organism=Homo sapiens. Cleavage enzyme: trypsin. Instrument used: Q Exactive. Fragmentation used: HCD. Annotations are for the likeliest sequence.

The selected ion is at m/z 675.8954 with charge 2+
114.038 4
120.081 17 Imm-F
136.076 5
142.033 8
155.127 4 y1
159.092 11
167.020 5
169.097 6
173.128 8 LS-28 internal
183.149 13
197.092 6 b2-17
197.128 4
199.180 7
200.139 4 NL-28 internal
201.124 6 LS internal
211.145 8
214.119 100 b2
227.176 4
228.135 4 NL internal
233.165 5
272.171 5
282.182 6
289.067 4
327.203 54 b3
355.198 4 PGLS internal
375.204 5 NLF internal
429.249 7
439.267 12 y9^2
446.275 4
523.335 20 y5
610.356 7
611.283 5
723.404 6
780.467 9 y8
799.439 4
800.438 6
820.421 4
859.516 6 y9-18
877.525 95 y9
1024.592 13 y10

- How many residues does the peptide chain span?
  The peptide has 13 residues.

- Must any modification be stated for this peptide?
  Yes, as follows: a heavy SILAC label on K13.

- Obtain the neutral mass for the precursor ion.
  It comes to 1349.776 Da, via (m/z − 1.00728) × 2.

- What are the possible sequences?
  VNLFPGLSPSALK(+8.01)
Probability: 99%
Next best: -